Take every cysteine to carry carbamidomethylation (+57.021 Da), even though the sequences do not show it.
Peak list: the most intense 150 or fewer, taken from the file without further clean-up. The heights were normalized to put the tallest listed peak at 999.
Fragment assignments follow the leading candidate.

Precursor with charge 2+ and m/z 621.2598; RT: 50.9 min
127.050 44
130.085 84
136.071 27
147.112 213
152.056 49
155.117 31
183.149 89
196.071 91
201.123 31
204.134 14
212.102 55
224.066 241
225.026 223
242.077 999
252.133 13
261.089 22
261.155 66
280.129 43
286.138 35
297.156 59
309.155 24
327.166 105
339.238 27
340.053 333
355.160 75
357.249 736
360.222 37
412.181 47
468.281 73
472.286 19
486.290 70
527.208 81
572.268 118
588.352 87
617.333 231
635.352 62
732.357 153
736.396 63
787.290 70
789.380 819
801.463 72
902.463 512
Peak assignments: y1+ +K 147.112; y3+ +PL 357.249; y4+ +E 486.290; y5+ +M 617.333; y6+ +D 732.357; y7+ +G 789.380; y8+ +L 902.463; b2+ +S[Phospho]G 225.026; b3+ +D 340.053; y1-NH3+ 130.085; y3-H2O+ 339.238; y4-H2O+ 468.281; b2-H3PO4+ 127.050; b3-H3PO4+ 242.077; b4-H3PO4+ 355.160; b5-H3PO4+ 412.181; b6-H3PO4+ 527.208; b8-H3PO4+ 787.290; precursor-H3PO4++ 572.268; int. ME 261.089; int. GDL 286.138
Candidate: S[Phospho]GDLGDMEPLK
Confidence: near certain
Molecular formula: C48H81N12O22PS; Calculated monoisotopic mass: 1240.5047 Da; Protein match: Catenin delta-1 (CTNND1, O60716); Position in protein: 920-930; Organism: Homo sapiens; Measured neutral mass: 1240.505 Da; Order not fixed by the main ion series: S1-G2, P9-L10

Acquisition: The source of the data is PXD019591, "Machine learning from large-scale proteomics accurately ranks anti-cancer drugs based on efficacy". Material from Homo sapiens was analysed. Conditions of this sample: material: cancer cell line. Digestion: trypsin. Tandem mass spectra were obtained on Q Exactive Plus.